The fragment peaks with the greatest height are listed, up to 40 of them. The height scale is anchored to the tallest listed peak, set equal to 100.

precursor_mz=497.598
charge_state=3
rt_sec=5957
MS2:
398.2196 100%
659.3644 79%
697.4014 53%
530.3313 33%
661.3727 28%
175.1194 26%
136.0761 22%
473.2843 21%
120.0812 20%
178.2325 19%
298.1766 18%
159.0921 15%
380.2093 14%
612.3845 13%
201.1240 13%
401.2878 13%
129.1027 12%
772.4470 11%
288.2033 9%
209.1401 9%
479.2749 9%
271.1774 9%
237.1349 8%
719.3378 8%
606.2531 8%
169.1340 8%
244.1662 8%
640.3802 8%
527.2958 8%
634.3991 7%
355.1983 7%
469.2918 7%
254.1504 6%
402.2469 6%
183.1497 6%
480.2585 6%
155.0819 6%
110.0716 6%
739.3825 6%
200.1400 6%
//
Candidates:
1. FSQENIIWANLR	secure, 99%
Formula: C68H103N19O19 | Matched intensity: 33% | Bonds covered: 7 of 11 | From protein: Cartilage oligomeric matrix protein (COMP, P49747) | Protein positions: 727-738 | Measured neutral mass: 1489.772 Da | Termini: one end was not made by the enzyme | Order not shown by the fragments: F1-N5
Peaks accounted for: immonium F 120.08; immonium W 159.09; y1+ 175.12; y2-NH3+ 271.18; y2+ 288.20; y3+ 402.25; y4+ 473.28; int(NIIW) 527.30; b5+ 606.25; y5+ 659.36; b6+ 719.34; y6+ 772.45

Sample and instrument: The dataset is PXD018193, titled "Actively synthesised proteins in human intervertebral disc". Biological source: Homo sapiens. Sample details: material: nucleus pulposus; treatment: ex vivo explant culture with heavy arginine and lysine in hypoxia (1% oxygen); time: 7 days; medium: arginine- and lysine-free alpha-MEM with 10% dialysed FBS, Arg6 and Lys4. The protein sample was treated with trypsin for digestion. Spectra from Orbitrap Fusion Lumos, fragmentation method HCD.